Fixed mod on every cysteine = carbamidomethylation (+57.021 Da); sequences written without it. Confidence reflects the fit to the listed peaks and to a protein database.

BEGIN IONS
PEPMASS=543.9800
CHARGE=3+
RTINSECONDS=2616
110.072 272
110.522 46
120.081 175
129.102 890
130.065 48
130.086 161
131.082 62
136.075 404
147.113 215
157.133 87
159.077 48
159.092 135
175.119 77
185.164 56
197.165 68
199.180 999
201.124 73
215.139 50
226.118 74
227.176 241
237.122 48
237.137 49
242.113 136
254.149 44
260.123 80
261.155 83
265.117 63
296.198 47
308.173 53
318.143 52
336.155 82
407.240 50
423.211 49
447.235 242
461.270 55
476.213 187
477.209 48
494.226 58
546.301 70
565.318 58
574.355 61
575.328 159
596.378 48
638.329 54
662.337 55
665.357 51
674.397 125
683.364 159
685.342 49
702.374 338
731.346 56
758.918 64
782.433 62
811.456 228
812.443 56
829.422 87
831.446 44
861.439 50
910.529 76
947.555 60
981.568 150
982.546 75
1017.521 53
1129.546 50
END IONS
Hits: {"LLSATYAVHVWNKK": 0.90}
Molecular formula: C77H120N20O19
Mass error: +8.8 ppm
Backbone bonds with an ion: 8 of 13
From protein: Lactosylceramide 4-alpha-galactosyltransferase (A4GALT, Q9NPC4)
Measured neutral mass: 1628.918 Da
Peak annotations: a(2) at 199.180 | y(1)-H2O at 129.102 | immonium Y at 136.075 | y(12)(2+) at 702.374 | immonium H at 110.072 | b(2) at 227.176 | y(6) at 811.456 | y(1) at 147.113 | y(1)-NH3 at 130.086 | y(4) at 575.328 | y(8) at 981.568 | internal SAT-H2O at 242.113 | immonium W at 159.092 | y(5) at 674.397 | internal ATY at 336.155 | internal SAT at 260.123 | y(7) at 910.529 | internal LS at 201.124 | y(13)(2+) at 758.918 | internal TY at 265.117 | internal SA-CO at 131.082 | internal AVH at 308.173 | internal ATY-H2O at 318.143 | internal AVHV at 407.240 | internal VH at 237.137 | internal HVW at 423.211 | internal SA at 159.077 | internal TY-CO at 237.122 | b(3)-H2O at 296.198

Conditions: Sample: Homo sapiens. Proteolysis was carried out with trypsin. Acquired with HCD fragmentation.